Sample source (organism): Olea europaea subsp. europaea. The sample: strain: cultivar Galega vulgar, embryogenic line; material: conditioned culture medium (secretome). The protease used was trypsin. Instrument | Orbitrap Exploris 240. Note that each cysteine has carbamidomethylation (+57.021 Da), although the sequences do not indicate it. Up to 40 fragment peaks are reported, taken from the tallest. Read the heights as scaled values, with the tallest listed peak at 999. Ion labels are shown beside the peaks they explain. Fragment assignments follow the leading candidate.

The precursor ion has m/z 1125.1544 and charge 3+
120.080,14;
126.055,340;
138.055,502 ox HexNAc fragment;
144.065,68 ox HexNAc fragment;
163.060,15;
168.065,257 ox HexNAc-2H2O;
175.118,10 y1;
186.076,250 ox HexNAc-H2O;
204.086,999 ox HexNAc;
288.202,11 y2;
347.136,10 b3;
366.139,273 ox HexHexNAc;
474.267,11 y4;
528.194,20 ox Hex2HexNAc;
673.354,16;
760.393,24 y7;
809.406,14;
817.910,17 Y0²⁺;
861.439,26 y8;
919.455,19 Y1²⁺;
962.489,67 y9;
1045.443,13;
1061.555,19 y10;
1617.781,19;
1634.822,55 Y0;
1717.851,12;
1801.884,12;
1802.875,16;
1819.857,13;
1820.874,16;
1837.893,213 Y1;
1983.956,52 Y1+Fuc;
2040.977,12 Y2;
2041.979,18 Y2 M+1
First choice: MSQLNVTTGTQGEIR plus an N-glycan near 1737 Da; its composition is open, taking the precursor as the M+2 isotope peak
Confidence in the match: good
Not ruled out: n/a